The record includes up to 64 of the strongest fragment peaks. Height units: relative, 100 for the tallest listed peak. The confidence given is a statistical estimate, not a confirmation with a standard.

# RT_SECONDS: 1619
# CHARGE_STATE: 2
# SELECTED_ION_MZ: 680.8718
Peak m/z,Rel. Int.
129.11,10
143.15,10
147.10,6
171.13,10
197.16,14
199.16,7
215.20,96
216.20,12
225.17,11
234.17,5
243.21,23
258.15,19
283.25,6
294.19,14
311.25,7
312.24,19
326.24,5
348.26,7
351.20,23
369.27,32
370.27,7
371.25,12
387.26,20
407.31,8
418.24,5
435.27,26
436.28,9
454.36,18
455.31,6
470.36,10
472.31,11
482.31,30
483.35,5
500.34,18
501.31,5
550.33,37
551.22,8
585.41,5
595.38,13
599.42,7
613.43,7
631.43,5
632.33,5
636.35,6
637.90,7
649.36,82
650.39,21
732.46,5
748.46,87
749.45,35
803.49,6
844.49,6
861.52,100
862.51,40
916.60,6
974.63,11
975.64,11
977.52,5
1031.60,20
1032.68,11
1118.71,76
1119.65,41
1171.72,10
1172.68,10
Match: EISGLLVVDSNSK, confident, 99%
Chemical formula: C58H101N15O22
Calculated monoisotopic mass: 1359.7246 Da
Mass error: +3.3 ppm
Share of listed intensity explained: 78%
Precursor neutral mass: 1359.729 Da
Order not shown by the fragments: E1-I2
Fragment ions: 861.52 [y8], 215.20 [a2], 748.46 [y7], 649.36 [y6], 1118.71 [y11], 1119.65 [y11 iso1], 862.51 [y8 iso1], 550.33 [y5], 749.45 [y7 iso1], 369.27 [b4-H2O], 482.31 [b5-H2O], 435.27 [y4], 243.21 [b2], 650.39 [y6 iso1], 387.26 [b4], 1031.60 [y10], 312.24 [b3-H2O], 500.34 [b5], 595.38 [b6-H2O], 1032.68 [y10 iso1], 974.63 [y9], 225.17 [b2-H2O], 472.31 [a5], 129.11 [y1-H2O], 436.28 [y4 iso1], 551.22 [y5 iso1], 348.26 [y3], 613.43 [b6], 147.10 [y1], 844.49 [y8-NH3], 585.41 [a6], 501.31 [b5 iso1], 418.24 [y4-NH3], 632.33 [y6-NH3], 234.17 [y2], 631.43 [y6-H2O]

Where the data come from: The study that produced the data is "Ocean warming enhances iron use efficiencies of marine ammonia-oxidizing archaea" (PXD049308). The analysed material came from Nitrosopumilus maritimus SCM1. Sample conditions: strain: SCM1; material: whole cells; medium: trace metal clean medium with 1 mM ammonia. Digestion of the proteins employed trypsin. The spectra were recorded on Orbitrap Fusion. Fragment tolerance: 0.5 m/z.